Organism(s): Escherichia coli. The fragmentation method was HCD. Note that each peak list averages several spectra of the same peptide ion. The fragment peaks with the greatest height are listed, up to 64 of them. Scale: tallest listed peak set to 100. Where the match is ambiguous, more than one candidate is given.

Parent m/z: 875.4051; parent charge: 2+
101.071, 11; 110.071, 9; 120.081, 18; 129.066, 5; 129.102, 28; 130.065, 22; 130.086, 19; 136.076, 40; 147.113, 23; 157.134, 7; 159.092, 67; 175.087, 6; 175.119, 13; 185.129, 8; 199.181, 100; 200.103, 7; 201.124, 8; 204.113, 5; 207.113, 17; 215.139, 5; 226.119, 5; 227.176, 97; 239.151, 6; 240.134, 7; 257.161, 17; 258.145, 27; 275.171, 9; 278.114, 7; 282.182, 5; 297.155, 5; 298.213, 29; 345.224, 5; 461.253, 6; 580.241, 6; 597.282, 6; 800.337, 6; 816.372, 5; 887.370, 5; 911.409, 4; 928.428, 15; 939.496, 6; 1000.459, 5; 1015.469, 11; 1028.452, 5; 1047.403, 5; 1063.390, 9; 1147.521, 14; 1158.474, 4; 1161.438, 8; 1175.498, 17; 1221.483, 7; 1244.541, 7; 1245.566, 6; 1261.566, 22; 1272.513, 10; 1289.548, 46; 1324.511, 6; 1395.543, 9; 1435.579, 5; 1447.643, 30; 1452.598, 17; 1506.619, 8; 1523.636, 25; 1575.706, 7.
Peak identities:
297.155  y2
597.282  y4
928.428  y7
1015.469  y8
1175.498  y9
1289.548  y10
1452.598  y11
1523.636  y12
227.176  b2
298.213  b3
580.241  y4-17
911.409  y7-17
1158.474  y9-17
1272.513  y10-17
1435.579  y11-17
1506.619  y12-17
199.181  a2
157.134  int. LA-28
185.129  int. LA
278.114  int. YN
101.071  Imm-Q
120.081  Imm-F
136.076  Imm-Y
159.092  Imm-W
Top candidate: LLAYNC[Carbamidomethyl]SPSFNWQK and a sodium ion in place of a proton (+21.982 Da), position not fixed by the fragments
Confidence: 99%
Not ruled out: none found
Protein match: Isocitrate lyase (aceA, P0A9G6)